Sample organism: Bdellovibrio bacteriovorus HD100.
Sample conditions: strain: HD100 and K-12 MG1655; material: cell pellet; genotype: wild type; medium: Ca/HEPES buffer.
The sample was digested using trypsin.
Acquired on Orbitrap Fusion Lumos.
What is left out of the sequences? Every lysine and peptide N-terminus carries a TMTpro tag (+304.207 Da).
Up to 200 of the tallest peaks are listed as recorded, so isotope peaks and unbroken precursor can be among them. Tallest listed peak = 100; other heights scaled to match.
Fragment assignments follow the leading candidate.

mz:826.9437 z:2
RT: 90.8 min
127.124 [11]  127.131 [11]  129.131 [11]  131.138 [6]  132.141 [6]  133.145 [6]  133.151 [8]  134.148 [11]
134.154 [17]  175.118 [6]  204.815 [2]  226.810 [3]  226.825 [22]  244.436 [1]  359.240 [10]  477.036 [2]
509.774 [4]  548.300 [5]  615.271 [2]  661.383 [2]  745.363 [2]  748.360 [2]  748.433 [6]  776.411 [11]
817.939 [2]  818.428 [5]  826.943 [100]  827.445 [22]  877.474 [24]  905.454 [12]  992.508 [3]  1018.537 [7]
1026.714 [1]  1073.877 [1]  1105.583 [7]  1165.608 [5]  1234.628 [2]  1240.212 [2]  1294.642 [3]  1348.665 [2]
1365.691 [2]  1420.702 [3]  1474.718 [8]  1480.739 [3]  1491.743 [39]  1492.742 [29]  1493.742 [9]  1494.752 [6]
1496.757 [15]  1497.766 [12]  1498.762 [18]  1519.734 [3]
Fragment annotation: 127.124 reporter, 127.131 reporter, 129.131 reporter, 131.138 reporter, 132.141 reporter, 133.145 reporter, 133.151 reporter, 134.148 reporter, 134.154 reporter, 175.118 y1, 359.240 y3, 548.300 b2, 661.383 b3, 748.433 y6, 776.411 b4, 817.939 parent-H2O(2+), 818.428 parent-NH3(2+), 826.943 parent(2+), 827.445 parent(2+) isotope, 877.474 y7, 905.454 b5, 992.508 y8, 1018.537 b6, 1105.583 y9, 1165.608 b7, 1234.628 y10, 1294.642 b8, 1348.665 b9-NH3, 1365.691 b9
Possible sequences:
1. NELDEIFEALR [99%]
Error: -0.8 ppm
Intensity explained: 63%
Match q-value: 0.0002
Observed mass: 1651.873 Da